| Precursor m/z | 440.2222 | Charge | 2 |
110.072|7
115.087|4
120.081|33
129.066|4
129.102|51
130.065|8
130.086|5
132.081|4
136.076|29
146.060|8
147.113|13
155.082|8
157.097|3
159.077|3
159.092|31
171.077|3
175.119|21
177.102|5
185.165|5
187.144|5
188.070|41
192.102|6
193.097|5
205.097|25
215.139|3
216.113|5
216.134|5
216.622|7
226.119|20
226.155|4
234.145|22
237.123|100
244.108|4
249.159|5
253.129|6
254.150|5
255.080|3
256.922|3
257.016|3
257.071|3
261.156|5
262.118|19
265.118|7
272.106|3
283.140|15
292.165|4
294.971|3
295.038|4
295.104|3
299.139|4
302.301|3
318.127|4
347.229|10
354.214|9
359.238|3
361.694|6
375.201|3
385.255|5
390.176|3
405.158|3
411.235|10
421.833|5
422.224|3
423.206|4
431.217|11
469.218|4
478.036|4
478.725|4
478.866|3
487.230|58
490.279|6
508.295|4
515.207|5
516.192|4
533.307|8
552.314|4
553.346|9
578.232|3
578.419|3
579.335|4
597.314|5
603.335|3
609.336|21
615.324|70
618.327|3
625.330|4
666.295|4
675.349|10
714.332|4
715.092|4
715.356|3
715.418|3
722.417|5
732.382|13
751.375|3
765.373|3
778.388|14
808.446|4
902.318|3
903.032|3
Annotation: 136.08 = imm. Y, 159.09 = imm. W, 205.10 = y1, 226.12 = internal-PGA, 237.12 = a2, 244.11 = y2-H2O, 262.12 = y2, 265.12 = b2, 283.14 = internal-PGAG, 354.21 = internal-KPGA, 375.20 = b3-H2O, 390.18 = y4, 431.22 = precursor-H2O++, 487.23 = y5, 615.32 = y6, 618.33 = b6, 675.35 = b7, 778.39 = y7
Proposed peptide: TYKPGAGW
Estimated confidence: 99%
Mods: none | Formula: C42H58N10O11 | Calculated monoisotopic mass: 878.4287 Da | Precursor error: +1.4 ppm | Cleavages seen: 6 of 7 | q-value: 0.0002 | Species: Phaffia rhodozyma | Observed mass: 878.430 Da | Order taken from the database: G5-A6

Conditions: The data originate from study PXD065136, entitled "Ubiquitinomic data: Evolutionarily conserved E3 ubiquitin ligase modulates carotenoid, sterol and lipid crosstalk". The specimen is from Phaffia rhodozyma. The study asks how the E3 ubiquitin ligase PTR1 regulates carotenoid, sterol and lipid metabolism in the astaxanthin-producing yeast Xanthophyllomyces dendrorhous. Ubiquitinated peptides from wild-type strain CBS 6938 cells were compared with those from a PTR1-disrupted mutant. Conditions of this sample: strain: CBS 6938; genotype: wild type; material: cells; time: 12 h culture; extract: K-ε-GG ubiquitin remnant peptide enrichment. Peptides were generated by digestion with trypsin. Which instrument and fragmentation? Q Exactive HF-X and HCD.